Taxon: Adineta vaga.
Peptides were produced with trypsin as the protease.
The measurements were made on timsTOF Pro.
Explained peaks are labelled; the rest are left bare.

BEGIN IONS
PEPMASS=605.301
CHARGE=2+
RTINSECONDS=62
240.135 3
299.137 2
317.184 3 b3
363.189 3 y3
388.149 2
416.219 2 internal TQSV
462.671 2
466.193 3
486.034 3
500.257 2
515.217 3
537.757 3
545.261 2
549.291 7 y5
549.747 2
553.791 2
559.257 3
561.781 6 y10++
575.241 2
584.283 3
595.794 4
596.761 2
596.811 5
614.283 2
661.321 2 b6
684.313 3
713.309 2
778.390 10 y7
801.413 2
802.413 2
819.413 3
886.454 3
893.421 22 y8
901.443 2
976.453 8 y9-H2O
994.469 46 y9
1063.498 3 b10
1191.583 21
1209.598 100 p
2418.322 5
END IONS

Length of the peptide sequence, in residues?
Its length is 11 residues.

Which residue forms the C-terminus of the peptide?
K (lysine).

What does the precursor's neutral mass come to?
Mass (neutral) 1208.587 Da, computed as (m/z − 1.00728) × 2.

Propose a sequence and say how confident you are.
SKTDTQSVTDK
Estimated confidence: 99%

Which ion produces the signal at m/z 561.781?
Peak at m/z 561.781, assigned y10++: the last 10 residues (KTDTQSVTDK), charge 2+.